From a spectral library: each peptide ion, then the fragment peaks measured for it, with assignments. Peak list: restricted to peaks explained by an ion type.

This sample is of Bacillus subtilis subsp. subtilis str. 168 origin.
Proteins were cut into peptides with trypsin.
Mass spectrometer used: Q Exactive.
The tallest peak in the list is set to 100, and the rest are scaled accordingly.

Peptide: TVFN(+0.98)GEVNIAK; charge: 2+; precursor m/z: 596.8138
102.056 (rel. int. 2) (immonium E)
120.081 (rel. int. 22) (immonium F)
129.102 (rel. int. 19) (y1-H2O)
130.087 (rel. int. 2) (y1-NH3)
147.113 (rel. int. 3) (y1)
173.129 (rel. int. 100) (a2)
183.113 (rel. int. 2) (b2-H2O)
186.124 (rel. int. 9) (internal VN-CO)
187.072 (rel. int. 2) (internal GE)
200.140 (rel. int. 2) (y2-H2O)
201.124 (rel. int. 34) (b2)
214.119 (rel. int. 2) (internal VN)
218.150 (rel. int. 3) (y2)
228.135 (rel. int. 2) (internal NI)
229.119 (rel. int. 3) (internal EV)
235.108 (rel. int. 2) (internal FN(+0.98)-CO)
263.103 (rel. int. 4) (internal FN(+0.98))
286.141 (rel. int. 2) (internal GEV)
302.099 (rel. int. 2) (internal N(+0.98)GE)
331.234 (rel. int. 2) (y3)
400.184 (rel. int. 1) (internal GEVN)
401.168 (rel. int. 1) (internal N(+0.98)GEV)
428.252 (rel. int. 1) (y4-NH3)
445.279 (rel. int. 6) (y4)
449.167 (rel. int. 2) (internal FN(+0.98)GE)
544.346 (rel. int. 4) (y5)
730.414 (rel. int. 12) (y7)
845.438 (rel. int. 12) (y8)
992.506 (rel. int. 27) (y9)
Certainty: 0.99

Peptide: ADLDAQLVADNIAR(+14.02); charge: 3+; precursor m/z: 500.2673
101.071 (rel. int. 24) (immonium Q)
159.076 (rel. int. 29) (a2)
187.071 (rel. int. 24) (b2)
189.135 (rel. int. 14) (y1)
260.172 (rel. int. 17) (y2)
300.155 (rel. int. 14) (b3)
428.214 (rel. int. 19) (internal LDAQ)
487.299 (rel. int. 30) (y4)
602.321 (rel. int. 33) (y5)
614.278 (rel. int. 11) (b6)
673.361 (rel. int. 100) (y6)
772.430 (rel. int. 18) (y7)
Certainty: 0.90

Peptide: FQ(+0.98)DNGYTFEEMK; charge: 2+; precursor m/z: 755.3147
102.055 (rel. int. 3) (immonium E)
104.053 (rel. int. 2) (immonium M)
120.081 (rel. int. 100) (immonium F)
129.102 (rel. int. 9) (y1-H2O)
130.086 (rel. int. 3) (y1-NH3)
136.076 (rel. int. 6) (immonium Y)
147.113 (rel. int. 10) (y1)
230.076 (rel. int. 1) (internal DN)
245.077 (rel. int. 2) (internal Q(+0.98)D)
249.123 (rel. int. 42) (a2)
277.118 (rel. int. 19) (b2)
278.152 (rel. int. 8) (y2)
374.133 (rel. int. 1) (b3-H2O)
378.166 (rel. int. 2) (internal TFE)
389.185 (rel. int. 4) (y3-H2O)
392.144 (rel. int. 5) (b3)
406.159 (rel. int. 2) (internal FEE)
407.196 (rel. int. 5) (y3)
507.206 (rel. int. 2) (internal TFEE)
536.243 (rel. int. 5) (y4)
546.185 (rel. int. 2) (b5-NH3)
683.304 (rel. int. 6) (y5)
784.358 (rel. int. 13) (y6)
947.414 (rel. int. 3) (y7)
1004.437 (rel. int. 5) (y8)
1118.485 (rel. int. 6) (y9)
1216.483 (rel. int. 3) (y10-NH3)
1233.512 (rel. int. 17) (y10)
1345.512 (rel. int. 1) (b11-H2O)
1362.532 (rel. int. 2) (y11)
Certainty: 0.98